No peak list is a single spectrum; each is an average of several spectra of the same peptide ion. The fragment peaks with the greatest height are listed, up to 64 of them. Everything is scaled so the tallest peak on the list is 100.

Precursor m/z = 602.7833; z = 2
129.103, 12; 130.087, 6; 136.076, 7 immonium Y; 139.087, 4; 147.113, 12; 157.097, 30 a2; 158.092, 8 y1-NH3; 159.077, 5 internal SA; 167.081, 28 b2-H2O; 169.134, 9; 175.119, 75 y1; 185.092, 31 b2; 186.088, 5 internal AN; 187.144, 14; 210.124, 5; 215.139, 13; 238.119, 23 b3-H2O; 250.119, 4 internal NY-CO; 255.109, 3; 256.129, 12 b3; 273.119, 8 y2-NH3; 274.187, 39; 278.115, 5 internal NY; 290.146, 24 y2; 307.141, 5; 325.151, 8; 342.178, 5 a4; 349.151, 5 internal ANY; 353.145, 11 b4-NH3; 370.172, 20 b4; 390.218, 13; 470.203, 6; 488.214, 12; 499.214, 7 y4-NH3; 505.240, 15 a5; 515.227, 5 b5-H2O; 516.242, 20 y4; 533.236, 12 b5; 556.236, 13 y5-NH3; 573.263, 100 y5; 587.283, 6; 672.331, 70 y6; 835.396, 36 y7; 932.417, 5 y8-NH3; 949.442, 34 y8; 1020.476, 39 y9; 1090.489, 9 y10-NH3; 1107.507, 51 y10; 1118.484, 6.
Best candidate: PSANYVGPEDR, 99%
PTMs: none
Calculated mass: 1203.5520 Da
Share of listed intensity explained: 81%
Backbone bonds with an ion: 9 of 10

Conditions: The sample was taken from Escherichia coli. Dissociation method: HCD.